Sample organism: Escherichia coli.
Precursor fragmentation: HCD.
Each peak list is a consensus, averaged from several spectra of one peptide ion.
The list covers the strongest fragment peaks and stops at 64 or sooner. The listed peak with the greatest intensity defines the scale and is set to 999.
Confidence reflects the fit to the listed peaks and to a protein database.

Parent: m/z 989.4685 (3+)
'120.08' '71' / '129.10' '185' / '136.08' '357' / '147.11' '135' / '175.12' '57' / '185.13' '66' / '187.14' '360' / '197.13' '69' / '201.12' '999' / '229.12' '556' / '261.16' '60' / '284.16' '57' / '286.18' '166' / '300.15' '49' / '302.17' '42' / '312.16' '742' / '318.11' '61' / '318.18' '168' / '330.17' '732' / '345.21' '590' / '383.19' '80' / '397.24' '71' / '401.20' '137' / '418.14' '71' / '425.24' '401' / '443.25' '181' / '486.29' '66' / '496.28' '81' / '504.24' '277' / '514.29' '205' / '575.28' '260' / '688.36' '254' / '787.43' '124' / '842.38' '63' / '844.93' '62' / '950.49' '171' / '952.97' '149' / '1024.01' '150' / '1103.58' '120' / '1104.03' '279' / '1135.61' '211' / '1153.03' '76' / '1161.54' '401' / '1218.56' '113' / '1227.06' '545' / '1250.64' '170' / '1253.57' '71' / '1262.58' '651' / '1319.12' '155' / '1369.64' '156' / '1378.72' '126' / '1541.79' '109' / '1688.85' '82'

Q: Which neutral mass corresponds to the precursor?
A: By the relation M = (m/z − 1.00728) × 3, M is 2965.384 Da.

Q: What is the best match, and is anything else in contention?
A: DITLAMDC[+57.0215]AASEFYKDGKYVLAGEGNK
Assignment confidence: 99%

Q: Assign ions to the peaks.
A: 120.08 (immonium F), 129.10 (y1-H2O), 136.08 (immonium Y), 147.11 (y1), 185.13 (internal LA), 201.12 (a2), 229.12 (b2), 261.16 (y2), 286.18 (internal TLA), 302.17 (a3), 312.16 (b3-H2O), 318.11 (internal AMD), 318.18 (y3), 330.17 (b3), 418.14 (internal DC[+57.0215]AA), 425.24 (b4-H2O), 443.25 (b4), 486.29 (a5), 496.28 (b5-H2O), 504.24 (y5), 514.29 (b5), 575.28 (y6), 688.36 (y7), 787.43 (y8), 844.93 (y15^2), 950.49 (y9), 952.97 (y17^2), 1024.01 (y19^2), 1104.03 (y20^2), 1135.61 (y11), 1153.03 (y21-NH3^2), 1161.54 (y21^2), 1218.56 (y22-NH3^2), 1227.06 (y22^2), 1250.64 (y12), 1253.57 (y23-H2O^2), 1262.58 (y23^2), 1319.12 (y24^2), 1369.64 (y25^2), 1378.72 (y13), 1541.79 (y14), 1688.85 (y15)